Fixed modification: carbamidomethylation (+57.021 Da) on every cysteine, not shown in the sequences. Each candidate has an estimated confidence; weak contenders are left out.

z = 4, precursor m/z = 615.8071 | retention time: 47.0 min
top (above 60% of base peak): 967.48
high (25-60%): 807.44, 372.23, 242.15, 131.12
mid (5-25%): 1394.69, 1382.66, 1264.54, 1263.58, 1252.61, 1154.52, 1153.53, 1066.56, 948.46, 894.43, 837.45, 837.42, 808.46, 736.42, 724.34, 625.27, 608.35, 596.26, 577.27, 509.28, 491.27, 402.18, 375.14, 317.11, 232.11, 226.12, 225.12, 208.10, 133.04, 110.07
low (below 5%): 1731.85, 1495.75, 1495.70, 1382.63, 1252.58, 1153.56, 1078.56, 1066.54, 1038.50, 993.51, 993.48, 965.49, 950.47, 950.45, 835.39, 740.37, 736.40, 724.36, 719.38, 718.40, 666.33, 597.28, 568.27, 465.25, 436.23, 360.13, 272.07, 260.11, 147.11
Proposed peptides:
  LQCVDLHVISNDVCAQVHPQK | 99%
Modifications: only the fixed ones
Elemental formula: C104H170N32O33S2
Theoretical neutral mass: 2459.2049 Da
Neutral mass: 2459.199 Da
Stretches of unproven order: L1-Q2, V4-L6, H7-V8, S10-D12, P19-Q20
Annotation: {"y1+": 147.11, "y3+": 372.23, "y4+": 509.28, "y5+": 608.35, "y6+": 736.42, "y7+": 807.44, "y8+": 967.48, "y9+": 1066.54, "y12+": 1382.66, "y13+": 1495.75, "y15+": 1731.85, "y19+++": 740.37, "b2+": 242.15, "b3+": 402.18, "b8+": 965.49, "b9+": 1078.56, "b12+": 1394.69, "y4-H2O+": 491.27, "y6-NH3+": 719.38, "y8-NH3+": 950.45, "b2-NH3+": 225.12, "b8-NH3+": 948.46, "int. PQ": 226.12, "int. CV-CO": 232.11, "int. CV": 260.11, "int. SND": 317.11, "int. CAQ": 360.13, "int. CVD": 375.14, "int. AQVH": 436.23, "int. VDLH": 465.25, "imm. H": 110.07, "imm. C(cam)": 133.04}

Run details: The study's record names Pan troglodytes and Pongo pygmaeus. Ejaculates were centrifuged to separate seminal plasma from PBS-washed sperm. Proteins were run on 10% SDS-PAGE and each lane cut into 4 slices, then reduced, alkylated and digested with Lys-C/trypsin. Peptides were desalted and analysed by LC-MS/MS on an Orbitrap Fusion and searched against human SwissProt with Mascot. Enzymatic digestion was performed using trypsin. Instrument | Orbitrap Fusion.